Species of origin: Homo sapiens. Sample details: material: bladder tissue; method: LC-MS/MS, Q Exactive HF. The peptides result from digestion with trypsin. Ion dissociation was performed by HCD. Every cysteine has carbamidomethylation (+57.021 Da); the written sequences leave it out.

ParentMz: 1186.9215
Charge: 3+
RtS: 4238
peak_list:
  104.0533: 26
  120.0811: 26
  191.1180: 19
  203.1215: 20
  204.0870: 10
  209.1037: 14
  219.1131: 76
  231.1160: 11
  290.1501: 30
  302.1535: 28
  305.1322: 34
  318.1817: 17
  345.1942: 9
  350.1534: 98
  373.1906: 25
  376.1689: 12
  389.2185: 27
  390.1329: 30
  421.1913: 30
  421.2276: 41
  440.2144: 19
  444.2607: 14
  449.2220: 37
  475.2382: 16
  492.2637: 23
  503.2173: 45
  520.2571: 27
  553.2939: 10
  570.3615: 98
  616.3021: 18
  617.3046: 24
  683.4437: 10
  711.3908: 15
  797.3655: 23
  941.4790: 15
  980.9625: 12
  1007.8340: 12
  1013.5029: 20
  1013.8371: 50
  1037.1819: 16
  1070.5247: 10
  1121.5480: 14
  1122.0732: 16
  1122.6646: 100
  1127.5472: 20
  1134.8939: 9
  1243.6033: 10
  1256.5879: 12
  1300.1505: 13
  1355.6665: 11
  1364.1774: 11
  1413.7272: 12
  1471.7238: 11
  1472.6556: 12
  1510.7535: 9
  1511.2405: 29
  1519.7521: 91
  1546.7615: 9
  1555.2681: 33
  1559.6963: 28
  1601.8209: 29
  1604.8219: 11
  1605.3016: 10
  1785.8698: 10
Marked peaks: 711.39 y6, 941.48 y8, 1070.52 y9, 1127.55 y10, 1256.59 y11, 1472.66 y13, 1559.70 y14, 1785.87 y16, 1243.60 y23++, 1300.15 y24++, 1364.18 y25++, 1519.75 y28++, 1555.27 y29++, 219.11 b2, 350.15 b3, 449.22 b4, 520.26 b5, 617.30 b6, 1355.67 y25-NH3++, 1510.75 y28-H2O++, 1511.24 y28-NH3++, 1546.76 y29-NH3++, 191.12 a2, 421.23 a4, 492.26 a5, 203.12 internal MV-CO, 231.12 internal MV, 302.15 internal AMV, 373.19 internal AMVA, 440.21 internal PDVQ, 104.05 imm(M), 120.08 imm(F)
Top hit: FAMVAPDVQIEDGKGTILISSEEGETEANNHKK as its M+1 isotope
Posterior probability: 0.90
PTMs: none
Calculated monoisotopic mass: 3556.7355 Da
Bonds covered: 16 of 32
Order not shown by the fragments: F1-A2, D7-V8, E11-I17, S21-E22, T26-E27, A28-K33